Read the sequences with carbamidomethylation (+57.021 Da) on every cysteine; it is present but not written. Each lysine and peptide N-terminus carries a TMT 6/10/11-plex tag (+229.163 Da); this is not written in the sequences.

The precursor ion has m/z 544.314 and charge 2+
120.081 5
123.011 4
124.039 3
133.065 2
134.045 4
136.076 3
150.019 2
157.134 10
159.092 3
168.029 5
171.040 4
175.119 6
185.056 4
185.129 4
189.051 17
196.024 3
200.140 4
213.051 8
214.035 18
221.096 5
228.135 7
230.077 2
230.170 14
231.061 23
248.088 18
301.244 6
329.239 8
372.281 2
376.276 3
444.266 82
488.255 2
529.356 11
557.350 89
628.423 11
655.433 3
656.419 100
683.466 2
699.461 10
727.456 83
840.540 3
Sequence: VDIVAIND
Probability correct: 0.99
Runners-up: none in contention
Modified residues: only the fixed ones
Matched intensity: 82%
Bonds covered: 7 of 7
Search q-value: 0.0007
Protein match: Glyceraldehyde-3-phosphate dehydrogenase (GAPDH, P04406)
Organism: Homo sapiens
Interpreted peaks:
m/z 656.419: b4
m/z 557.350: b3
m/z 727.456: b5
m/z 444.266: b2
m/z 231.061: y2-NH3
m/z 248.088: y2
m/z 230.170: cleaved tag
m/z 628.423: a4
m/z 529.356: a3
m/z 157.134: int AI-CO
m/z 699.461: a5
m/z 329.239: b1
m/z 228.135: int IN
m/z 301.244: a1
m/z 185.129: int AI
m/z 200.140: int IN-CO
m/z 134.045: y1
m/z 840.540: b6
m/z 230.077: y2-H2O

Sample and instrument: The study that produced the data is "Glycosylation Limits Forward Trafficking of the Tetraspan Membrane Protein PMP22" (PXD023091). The sample derives from Homo sapiens. The study asks how N-glycosylation and ER quality control factors limit plasma membrane trafficking of PMP22 and its Charcot-Marie-Tooth disease variants. Myc-tagged wild type, glycosylation-deficient N41Q and unstable L16P PMP22 were expressed in HEK293 cells and co-immunoprecipitated with anti-myc beads; interacting proteins were quantified by TMT 6-plex against mock (untagged) controls. The sample: strain: HEK293; material: cell lysate; treatment: anti-myc co-immunoprecipitation (PMP22 bait); extract: anti-myc immunoprecipitate; method: TMT 6-plex, MudPIT LC-MS/MS. For digestion, trypsin was used. The spectra were recorded with HCD fragmentation.